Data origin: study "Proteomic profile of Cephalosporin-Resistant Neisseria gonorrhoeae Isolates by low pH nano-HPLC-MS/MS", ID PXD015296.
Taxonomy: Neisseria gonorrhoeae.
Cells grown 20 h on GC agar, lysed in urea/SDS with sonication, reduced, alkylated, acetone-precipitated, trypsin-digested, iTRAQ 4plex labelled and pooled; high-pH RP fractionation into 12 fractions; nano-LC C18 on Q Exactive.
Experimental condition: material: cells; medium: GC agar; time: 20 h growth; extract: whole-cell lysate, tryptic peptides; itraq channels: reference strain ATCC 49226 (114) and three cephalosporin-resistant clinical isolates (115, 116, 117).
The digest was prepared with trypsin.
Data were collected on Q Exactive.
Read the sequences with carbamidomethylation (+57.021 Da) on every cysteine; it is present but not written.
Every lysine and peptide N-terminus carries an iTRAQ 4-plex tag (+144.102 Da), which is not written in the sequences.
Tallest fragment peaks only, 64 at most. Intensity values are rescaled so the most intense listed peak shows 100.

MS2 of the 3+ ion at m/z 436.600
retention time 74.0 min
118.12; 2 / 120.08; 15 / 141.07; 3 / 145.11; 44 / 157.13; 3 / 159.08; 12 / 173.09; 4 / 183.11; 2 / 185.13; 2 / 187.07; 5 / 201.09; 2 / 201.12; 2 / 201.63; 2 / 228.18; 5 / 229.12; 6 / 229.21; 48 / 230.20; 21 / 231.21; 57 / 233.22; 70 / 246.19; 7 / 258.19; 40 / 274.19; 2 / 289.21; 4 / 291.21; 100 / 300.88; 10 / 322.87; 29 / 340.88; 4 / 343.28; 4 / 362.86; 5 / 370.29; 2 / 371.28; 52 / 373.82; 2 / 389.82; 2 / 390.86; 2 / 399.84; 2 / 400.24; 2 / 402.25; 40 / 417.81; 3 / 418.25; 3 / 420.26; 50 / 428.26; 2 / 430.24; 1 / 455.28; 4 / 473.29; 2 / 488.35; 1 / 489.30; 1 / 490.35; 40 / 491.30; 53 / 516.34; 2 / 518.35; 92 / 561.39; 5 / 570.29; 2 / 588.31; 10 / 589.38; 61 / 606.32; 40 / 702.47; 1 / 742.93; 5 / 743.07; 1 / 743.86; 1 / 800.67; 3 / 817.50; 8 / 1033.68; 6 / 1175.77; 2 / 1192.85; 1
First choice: ILFALDAEK - confident
Mods: only the fixed ones
Matched intensity: 71%
Bonds covered: 8 of 8
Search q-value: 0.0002
From protein: Dihydroorotate dehydrogenase (quinone) (pyrD, Q5F605)
Position in protein: 8-16
Neutral mass: 1306.778 Da
Order not fixed by the main ion series: none
Fragment ions: 120.08 [imm. F]; 145.11 [cleaved tag]; 157.13 [int. AL-CO]; 159.08 [int. DA-CO]; 173.09 [int. AE-CO]; 185.13 [int. AL]; 187.07 [int. DA]; 201.09 [int. AE]; 201.12 [int. LD-CO]; 201.63 [y2-H2O++]; 229.12 [int. LD]; 230.20 [a1+]; 258.19 [b1+]; 274.19 [y1-NH3+]; 291.21 [y1+]; 343.28 [a2+]; 371.28 [b2+]; 402.25 [y2-H2O+]; 420.26 [y2+]; 473.29 [y3-H2O+]; 490.35 [a3+]; 491.30 [y3+]; 518.35 [b3+]; 561.39 [a4+]; 588.31 [y4-H2O+]; 589.38 [b4+]; 606.32 [y4+]; 702.47 [b5+]; 817.50 [b6+]